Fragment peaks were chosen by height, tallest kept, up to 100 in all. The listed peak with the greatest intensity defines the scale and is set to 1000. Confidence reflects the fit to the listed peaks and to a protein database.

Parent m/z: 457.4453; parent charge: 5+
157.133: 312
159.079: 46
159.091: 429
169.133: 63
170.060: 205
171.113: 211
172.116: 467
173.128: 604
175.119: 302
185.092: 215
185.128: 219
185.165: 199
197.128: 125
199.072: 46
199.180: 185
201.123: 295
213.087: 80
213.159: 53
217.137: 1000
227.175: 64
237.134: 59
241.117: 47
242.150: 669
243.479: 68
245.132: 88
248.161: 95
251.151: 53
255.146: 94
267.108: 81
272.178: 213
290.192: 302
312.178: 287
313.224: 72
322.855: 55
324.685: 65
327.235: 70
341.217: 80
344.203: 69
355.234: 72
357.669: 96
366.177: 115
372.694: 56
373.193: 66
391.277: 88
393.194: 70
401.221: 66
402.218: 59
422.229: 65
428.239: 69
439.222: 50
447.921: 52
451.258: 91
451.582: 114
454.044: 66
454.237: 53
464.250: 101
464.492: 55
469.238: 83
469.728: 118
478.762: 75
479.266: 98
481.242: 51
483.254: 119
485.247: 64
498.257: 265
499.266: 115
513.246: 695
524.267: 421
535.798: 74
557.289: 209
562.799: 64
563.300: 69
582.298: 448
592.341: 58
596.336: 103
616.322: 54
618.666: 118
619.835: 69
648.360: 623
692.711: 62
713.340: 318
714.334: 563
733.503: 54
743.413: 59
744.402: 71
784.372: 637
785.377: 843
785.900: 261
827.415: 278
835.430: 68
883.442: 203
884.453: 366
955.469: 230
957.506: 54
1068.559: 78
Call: QTSLALVHEVHIQLSEWHR, very strong, 99%
Modified residues: none | Precursor error: -0.8 ppm | Bond coverage: 10 of 18 | Protein match: Focadhesin (FOCAD, Q5VW36) | Measured neutral mass: 2282.190 Da | Residues the ladder does not order: Q1-L4, A5-L6, H8-H11, S15-E16
Explained peaks:
159.091: Imm-W
175.119: y1+
213.087: b2-NH3+
241.117: y3-NH3++
312.178: y2+
355.234: int IQL
357.669: y5++
366.177: int VHE
454.044: precursor-NH3^5
469.238: y7-H2O++
469.728: y7-NH3++
483.254: b5-H2O+
498.257: y3+
524.267: y12+++
557.289: y13+++
596.336: b6-H2O+
618.666: y15+++
714.334: y5+
785.900: y12++
827.415: y6+
835.430: y13++
955.469: y7+
1068.559: y8+

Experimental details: The origin of the sample is Homo sapiens. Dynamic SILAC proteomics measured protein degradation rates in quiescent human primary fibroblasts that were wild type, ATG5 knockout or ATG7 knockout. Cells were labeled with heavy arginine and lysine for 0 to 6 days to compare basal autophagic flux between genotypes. Experimental condition: strain: HCA2-hTert; material: primary fibroblasts; genotype: ATG7 knockout; treatment: heavy SILAC labeling (13C6 Arg, 13C6 Lys); time: 2 days of labeling; medium: SILAC MEM with 15% dialyzed FBS; setting: confluent quiescent culture. Proteins were cut into peptides with trypsin. MS2 fragmentation method: HCD.